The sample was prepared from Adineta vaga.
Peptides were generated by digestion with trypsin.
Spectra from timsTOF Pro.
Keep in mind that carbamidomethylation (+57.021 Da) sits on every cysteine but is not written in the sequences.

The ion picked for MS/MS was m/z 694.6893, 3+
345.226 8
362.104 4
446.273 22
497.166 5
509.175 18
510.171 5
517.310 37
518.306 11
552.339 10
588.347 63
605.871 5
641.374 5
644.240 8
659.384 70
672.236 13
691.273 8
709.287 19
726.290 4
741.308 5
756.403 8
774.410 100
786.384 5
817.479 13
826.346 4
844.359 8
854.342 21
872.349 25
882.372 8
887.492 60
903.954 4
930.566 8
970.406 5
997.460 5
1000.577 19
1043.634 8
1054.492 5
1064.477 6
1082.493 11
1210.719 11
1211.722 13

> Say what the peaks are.
- y3, 345.226
- y4, 446.273
- y5, 517.310
- y6, 588.347
- y7, 659.384
- y8, 774.410
- y9, 887.492
- y10, 1000.577
- y12, 1210.719
- b6, 709.287
- b7, 872.349
- b9, 1082.493
- y7-H2O, 641.374
- y8-H2O, 756.403
- b6-H2O, 691.273
- b7-H2O, 854.342
- b9-H2O, 1064.477
- a7, 844.359
- a9, 1054.492
- internal-MDD, 362.104
- internal-FMDD, 509.175
- internal-PLLLD, 552.339
- y12 isotope, 1211.722

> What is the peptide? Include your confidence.
TVFMDDYPLLLDAAATGLR
Match confidence: almost certain, 99%

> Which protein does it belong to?
P-type domain-containing protein (EDS130_LOCUS18546, A0A814M186, Adineta ricciae), residues 913 to 931; the same sequence is also encoded elsewhere (other genes: 2).

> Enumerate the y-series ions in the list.
y3, y4, y5, y6, y7, y8, y9, y10 and y12.

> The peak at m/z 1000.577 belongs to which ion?
m/z 1000.577 is y10: the last 10 residues (LLDAAATGLR), charge 1+.